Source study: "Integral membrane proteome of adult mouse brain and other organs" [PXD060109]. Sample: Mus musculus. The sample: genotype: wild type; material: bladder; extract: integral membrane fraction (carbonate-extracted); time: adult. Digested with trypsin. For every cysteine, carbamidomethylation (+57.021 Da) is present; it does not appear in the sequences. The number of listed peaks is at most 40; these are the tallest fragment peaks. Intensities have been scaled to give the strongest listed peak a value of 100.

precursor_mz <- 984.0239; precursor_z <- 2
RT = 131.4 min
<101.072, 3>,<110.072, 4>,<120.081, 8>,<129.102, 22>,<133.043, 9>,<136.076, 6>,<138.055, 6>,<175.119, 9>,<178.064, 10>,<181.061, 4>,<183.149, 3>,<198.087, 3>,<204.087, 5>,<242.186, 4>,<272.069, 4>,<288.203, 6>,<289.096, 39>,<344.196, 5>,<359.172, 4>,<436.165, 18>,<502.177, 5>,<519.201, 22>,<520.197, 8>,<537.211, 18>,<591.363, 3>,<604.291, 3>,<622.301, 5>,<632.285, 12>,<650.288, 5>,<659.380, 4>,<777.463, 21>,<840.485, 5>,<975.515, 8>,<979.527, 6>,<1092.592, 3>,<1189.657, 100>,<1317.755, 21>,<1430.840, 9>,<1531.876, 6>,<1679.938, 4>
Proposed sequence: CQFTLKPISDSVGVFLR - near certain, 99%
Formula: C89H143N23O25S; Mass error: -0.7 ppm; Share of listed intensity explained: 78%; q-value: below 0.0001; From protein: Calcium uniporter protein, mitochondrial (Mcu, Q3UMR5); Order not fixed by the main ion series: C1-Q2, S9-D10, S11-V12, G13-F15
Annotation: 175.119 -> y1; 288.203 -> y2; 591.363 -> y5; 777.463 -> y7; 979.527 -> y9; 1092.592 -> y10; 1189.657 -> y11; 1317.755 -> y12; 659.380 -> y12++; 1430.840 -> y13; 1531.876 -> y14; 289.096 -> b2; 436.165 -> b3; 537.211 -> b4; 650.288 -> b5; 272.069 -> b2-NH3; 519.201 -> b4-H2O; 632.285 -> b5-H2O; 133.043 -> a1; 622.301 -> a5; 975.515 -> precursor-NH3++; 242.186 -> internal LK; 101.072 -> imm. Q; 120.081 -> imm. F